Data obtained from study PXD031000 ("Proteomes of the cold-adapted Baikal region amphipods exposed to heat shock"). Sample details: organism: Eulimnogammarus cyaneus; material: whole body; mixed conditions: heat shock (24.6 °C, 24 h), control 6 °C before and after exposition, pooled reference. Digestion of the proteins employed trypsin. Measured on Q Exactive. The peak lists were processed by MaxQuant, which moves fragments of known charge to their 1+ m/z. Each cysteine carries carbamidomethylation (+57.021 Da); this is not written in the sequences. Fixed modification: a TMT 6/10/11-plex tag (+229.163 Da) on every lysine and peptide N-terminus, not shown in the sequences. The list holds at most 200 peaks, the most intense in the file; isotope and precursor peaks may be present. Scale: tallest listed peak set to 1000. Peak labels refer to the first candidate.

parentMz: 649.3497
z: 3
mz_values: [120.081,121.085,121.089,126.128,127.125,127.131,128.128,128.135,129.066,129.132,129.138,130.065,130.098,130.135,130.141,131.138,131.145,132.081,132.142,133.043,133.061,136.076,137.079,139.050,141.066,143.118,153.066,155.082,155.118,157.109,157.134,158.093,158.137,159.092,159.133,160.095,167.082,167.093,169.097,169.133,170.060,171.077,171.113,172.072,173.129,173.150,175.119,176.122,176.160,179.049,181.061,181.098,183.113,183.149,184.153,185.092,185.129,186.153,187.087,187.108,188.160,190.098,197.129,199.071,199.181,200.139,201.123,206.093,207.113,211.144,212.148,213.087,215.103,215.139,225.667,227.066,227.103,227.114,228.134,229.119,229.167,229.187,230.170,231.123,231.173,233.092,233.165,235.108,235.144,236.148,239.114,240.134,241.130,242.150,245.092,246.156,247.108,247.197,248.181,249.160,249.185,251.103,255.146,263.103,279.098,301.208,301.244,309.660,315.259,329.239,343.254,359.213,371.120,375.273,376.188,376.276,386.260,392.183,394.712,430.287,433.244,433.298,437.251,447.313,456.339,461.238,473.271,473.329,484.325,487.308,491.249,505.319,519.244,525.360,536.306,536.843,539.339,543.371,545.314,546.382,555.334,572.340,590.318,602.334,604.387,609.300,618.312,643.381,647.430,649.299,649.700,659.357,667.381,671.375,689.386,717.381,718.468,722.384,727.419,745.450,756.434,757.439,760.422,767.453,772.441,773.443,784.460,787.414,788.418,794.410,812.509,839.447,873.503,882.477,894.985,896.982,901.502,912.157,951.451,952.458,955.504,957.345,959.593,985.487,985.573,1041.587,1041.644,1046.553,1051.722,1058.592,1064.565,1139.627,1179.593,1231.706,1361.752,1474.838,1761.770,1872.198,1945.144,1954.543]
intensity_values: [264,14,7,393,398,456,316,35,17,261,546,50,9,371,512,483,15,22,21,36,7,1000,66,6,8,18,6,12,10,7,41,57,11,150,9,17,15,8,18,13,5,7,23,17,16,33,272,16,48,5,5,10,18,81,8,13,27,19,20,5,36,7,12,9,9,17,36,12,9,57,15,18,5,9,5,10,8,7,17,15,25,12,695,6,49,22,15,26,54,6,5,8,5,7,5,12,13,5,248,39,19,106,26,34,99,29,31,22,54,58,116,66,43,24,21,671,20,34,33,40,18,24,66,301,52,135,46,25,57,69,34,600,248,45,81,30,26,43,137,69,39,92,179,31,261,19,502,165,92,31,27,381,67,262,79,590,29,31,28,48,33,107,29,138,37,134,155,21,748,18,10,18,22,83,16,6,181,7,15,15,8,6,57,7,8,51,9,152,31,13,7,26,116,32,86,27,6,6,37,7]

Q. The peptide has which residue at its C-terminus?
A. K, lysine.

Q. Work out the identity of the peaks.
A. 126.128: tag reporter, 127.125: tag reporter, 127.131: tag reporter, 128.128: tag reporter, 128.135: tag reporter, 129.132: tag reporter, 129.138: tag reporter, 130.135: tag reporter, 130.141: tag reporter, 131.138: tag reporter, 131.145: tag reporter, 132.142: tag reporter 13C, 133.043: imm C(cam), 136.076: imm Y, 137.079: imm Y 13C, 143.118: int(VA-28), 157.134: int(AL-28), 158.137: int(AL-28) 13C, 171.113: int(VA), 185.129: int(AL), 201.123: int(VE-28), 229.119: int(VE), 230.170: whole tag, 231.173: whole tag 13C, 251.103: int(YD-28), 279.098: int(YD), 359.213: b1, 376.276: y1, 392.183: int(LYD), 487.308: y2-18, 491.249: a2, 505.319: y2, 519.244: b2, 590.318: a3, 604.387: y3, 618.312: b3, 689.386: a4, 717.381: b4, 760.422: a5, 767.453: y4, 788.418: b5, 873.503: a6, 882.477: y5, 901.502: b6, 1046.553: b7-18, 1064.565: b7, 1179.593: b8

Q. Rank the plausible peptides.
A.
#1 ECVVALYDYVEK	secure

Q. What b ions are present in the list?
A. b1, b2, b3, b4, b5, b6, b7 and b8.